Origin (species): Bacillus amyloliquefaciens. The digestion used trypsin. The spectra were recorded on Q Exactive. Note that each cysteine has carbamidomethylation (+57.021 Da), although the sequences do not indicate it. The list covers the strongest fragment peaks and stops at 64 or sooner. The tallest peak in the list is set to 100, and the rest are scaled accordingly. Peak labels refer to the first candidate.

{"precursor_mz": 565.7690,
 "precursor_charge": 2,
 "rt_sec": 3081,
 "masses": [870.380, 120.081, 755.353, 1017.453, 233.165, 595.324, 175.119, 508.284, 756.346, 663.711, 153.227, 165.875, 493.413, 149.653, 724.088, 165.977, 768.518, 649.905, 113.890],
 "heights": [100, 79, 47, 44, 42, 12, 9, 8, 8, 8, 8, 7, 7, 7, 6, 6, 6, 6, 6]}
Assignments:
175.119  y(1) +R
508.284  y(4) +SFV
595.324  y(5) +S
755.353  y(6) +C
870.380  y(7) +D
1017.453  y(8) +F
233.165  a(2)
120.081  immonium F
First choice: IFDCSSFVR, probability 0.99
Modifications: only the fixed ones | Formula: C50H75N13O15S | Calculated mass: 1129.5226 Da | Precursor mass error: +0.7 ppm | Observed mass: 1129.523 Da | Stretches of unproven order: S6-V8